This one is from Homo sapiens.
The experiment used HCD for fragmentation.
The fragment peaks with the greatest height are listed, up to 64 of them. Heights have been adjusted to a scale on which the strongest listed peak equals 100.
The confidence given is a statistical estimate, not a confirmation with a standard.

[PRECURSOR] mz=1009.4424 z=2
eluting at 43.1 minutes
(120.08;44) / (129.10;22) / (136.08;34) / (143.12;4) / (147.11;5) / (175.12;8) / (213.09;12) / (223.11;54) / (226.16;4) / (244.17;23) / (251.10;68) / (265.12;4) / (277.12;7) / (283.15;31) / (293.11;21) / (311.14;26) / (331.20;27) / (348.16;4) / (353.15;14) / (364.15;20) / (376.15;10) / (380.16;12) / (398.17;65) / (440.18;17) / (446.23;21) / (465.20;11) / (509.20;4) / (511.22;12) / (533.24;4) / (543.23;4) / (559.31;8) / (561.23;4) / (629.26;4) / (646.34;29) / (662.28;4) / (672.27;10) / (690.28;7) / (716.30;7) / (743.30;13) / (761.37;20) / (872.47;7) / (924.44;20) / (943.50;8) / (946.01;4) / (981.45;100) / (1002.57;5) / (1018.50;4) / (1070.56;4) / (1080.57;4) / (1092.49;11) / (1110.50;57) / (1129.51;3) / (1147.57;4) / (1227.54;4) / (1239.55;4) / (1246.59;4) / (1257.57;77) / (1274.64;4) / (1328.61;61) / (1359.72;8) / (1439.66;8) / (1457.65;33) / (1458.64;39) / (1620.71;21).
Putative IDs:
  SYFYEAFEGYDSIDSPK (0.99)
Calculated mass: 2016.8629 Da | Backbone bonds with an ion: 15 of 16 | Organism: Homo sapiens | Neutral mass: 2016.870 Da
Peak identities:
mz,ion
147.11,y1
244.17,y2
331.20,y3
446.23,y4
559.31,y5
646.34,y6
761.37,y7
924.44,y8
981.45,y9
1110.50,y10
1257.57,y11
1328.61,y12
1457.65,y13
1620.71,y14
251.10,b2
398.17,b3
561.23,b4
690.28,b5
129.10,y1-H2O
226.16,y2-H2O
1092.49,y10-H2O
1239.55,y11-H2O
380.16,b3-H2O
543.23,b4-H2O
672.27,b5-H2O
743.30,b6-H2O
223.11,a2
533.24,a4
662.28,a5
265.12,internal-YE-CO
277.12,internal-FE
283.15,internal-YF-CO
293.11,internal-YE
311.14,internal-YF
348.16,internal-EAF
364.15,internal-YEA
440.18,internal-FYE
511.22,internal-FYEA
120.08,imm. F
136.08,imm. Y